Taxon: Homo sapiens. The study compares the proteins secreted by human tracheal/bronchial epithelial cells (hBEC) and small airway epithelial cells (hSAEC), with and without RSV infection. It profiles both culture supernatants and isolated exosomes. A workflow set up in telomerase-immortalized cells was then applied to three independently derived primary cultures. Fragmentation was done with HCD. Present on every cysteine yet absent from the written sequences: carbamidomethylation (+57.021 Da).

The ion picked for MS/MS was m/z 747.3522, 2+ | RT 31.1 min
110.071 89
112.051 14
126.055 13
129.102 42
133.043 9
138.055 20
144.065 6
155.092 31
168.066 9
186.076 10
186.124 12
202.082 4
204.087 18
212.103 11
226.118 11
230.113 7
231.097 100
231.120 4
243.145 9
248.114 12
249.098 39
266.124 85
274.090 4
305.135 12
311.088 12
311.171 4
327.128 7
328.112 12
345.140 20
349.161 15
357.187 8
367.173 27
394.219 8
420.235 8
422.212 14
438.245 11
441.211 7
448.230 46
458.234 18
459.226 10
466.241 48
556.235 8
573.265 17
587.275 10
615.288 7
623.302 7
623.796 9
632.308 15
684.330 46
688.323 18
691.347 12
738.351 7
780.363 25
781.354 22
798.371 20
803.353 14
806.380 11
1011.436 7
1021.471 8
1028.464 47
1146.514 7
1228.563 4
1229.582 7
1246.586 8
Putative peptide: HQTVPQN[Deamidated]TGGKNPD (confidence 99%)
Chemical formula: C61H96N20O24
Explained intensity: 64%
Organism: Homo sapiens
Observed mass: 1492.690 Da
What each peak is:
110.07,imm(H)
186.12,int GK
212.10,int NP
226.12,int PQ
230.11,int QT
231.10,y2
243.15,int KN
248.11,b2-H2O
249.10,b2-NH3
266.12,b2
327.13,y3-H2O
328.11,y3-NH3
345.14,y3
349.16,b3-H2O
357.19,int GGKN
367.17,b3
438.25,a4
448.23,b4-H2O
466.24,b4
556.24,int PQN[Deamidated]TGG
587.28,y6
623.30,b12-H2O 2+
623.80,b12-NH3 2+
632.31,b12 2+
688.32,y7
691.35,b6
738.35,p-H2O 2+
803.35,y8
806.38,b7
1011.44,y10-NH3
1021.47,b10
1028.46,y10
1246.59,b12-NH3